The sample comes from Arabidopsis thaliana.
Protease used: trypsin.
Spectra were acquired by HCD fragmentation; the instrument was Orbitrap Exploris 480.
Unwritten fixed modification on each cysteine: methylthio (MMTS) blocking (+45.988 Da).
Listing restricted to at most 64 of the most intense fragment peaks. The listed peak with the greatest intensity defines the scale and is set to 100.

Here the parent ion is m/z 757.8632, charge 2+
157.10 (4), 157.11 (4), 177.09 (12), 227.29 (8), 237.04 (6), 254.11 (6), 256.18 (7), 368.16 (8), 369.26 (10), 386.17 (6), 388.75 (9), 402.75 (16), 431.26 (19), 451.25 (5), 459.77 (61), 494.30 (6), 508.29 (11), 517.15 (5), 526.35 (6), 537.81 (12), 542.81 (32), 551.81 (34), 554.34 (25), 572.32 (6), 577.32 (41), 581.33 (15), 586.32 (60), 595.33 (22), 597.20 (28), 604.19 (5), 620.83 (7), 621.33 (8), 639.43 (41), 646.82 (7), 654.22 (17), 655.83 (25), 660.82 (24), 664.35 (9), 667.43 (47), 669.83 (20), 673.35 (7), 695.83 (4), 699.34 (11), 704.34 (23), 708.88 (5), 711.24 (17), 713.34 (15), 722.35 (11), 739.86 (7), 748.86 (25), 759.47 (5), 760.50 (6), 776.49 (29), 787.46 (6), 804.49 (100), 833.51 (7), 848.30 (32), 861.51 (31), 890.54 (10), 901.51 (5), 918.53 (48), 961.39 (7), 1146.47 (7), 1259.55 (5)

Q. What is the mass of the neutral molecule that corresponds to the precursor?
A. 1513.712 Da, i.e. (m/z − 1.00728) × 2.

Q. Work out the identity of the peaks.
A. 177.09 is y2, 237.04 is internal SC, 256.18 is b2, 369.26 is b3, 402.75 is b7++, 431.26 is b8++, 451.25 is b9-NH3++, 459.77 is b9++, 508.29 is b10++, 526.35 is a5, 542.81 is b11-H2O++, 551.81 is b11++, 554.34 is b5, 586.32 is b12-H2O++, 595.33 is b12++, 597.20 is y6, 639.43 is a6, 654.22 is y7, 660.82 is b13-H2O++, 667.43 is b6, 669.83 is b13++, 704.34 is b14-H2O++, 711.24 is y8, 713.34 is b14++, 748.86 is precursor-H2O++, 776.49 is a7, 787.46 is b7-NH3, 804.49 is b7, 833.51 is a8, 848.30 is y9, 861.51 is b8, 890.54 is a9, 918.53 is b9, 961.39 is y10, 1146.47 is y12, 1259.55 is y13

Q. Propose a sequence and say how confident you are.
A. RVLGQLHGGPSSCSA, confident

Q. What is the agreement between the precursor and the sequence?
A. Compared with the calculated m/z (757.8638), the error amounts to -0.7 ppm.

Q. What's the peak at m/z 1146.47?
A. The peak at m/z 1146.47 is assigned to y12, which represents the last 12 residues (GQLHGGPSSCSA), charge 1+.

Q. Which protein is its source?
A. Lysyl endopeptidase (Q7M135, Lysobacter enzymogenes), residues 204 to 218 (not unique: other genes encoding it, 1).

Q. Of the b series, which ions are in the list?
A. b2, b3, b5, b6, b7, b8, b9, b10, b11, b12, b13 and b14.